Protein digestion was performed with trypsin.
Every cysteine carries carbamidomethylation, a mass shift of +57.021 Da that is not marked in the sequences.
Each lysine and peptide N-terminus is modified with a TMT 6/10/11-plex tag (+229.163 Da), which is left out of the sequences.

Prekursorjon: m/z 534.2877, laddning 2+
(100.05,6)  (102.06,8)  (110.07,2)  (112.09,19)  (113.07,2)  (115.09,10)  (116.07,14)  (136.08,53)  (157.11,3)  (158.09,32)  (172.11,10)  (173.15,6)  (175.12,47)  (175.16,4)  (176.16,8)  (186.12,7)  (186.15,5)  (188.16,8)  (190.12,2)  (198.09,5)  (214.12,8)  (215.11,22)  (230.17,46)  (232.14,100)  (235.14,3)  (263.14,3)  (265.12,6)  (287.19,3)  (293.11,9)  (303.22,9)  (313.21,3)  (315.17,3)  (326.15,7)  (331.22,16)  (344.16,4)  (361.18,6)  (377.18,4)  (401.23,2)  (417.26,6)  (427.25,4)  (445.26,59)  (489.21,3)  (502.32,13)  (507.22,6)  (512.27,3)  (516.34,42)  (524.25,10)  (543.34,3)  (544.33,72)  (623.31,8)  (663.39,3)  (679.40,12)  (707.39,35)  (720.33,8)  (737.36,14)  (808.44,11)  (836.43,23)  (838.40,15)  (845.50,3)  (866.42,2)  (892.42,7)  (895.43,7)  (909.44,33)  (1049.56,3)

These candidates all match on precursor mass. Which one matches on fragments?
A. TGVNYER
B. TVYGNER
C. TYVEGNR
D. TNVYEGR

Option D: TNVYEGR.

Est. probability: 99%
Ions assigned:
102.06	imm. E
112.09	imm. R-17
136.08	imm. Y
157.11	y1-18
158.09	y1-17
175.12	y1
186.12	internal NV-28
214.12	internal NV
215.11	y2-17
230.17	whole tag
232.14	y2
235.14	internal VY-28
263.14	internal VY
265.12	internal YE-28
293.11	internal YE
303.22	a1
331.22	b1
344.16	y3-17
361.18	y3
377.18	internal NVY
417.26	a2
427.25	b2-18
445.26	b2
507.22	y4-17
516.34	a3
524.25	y4
544.33	b3
623.31	y5
679.40	a4
707.39	b4
720.33	y6-17
737.36	y6
808.44	a5
836.43	b5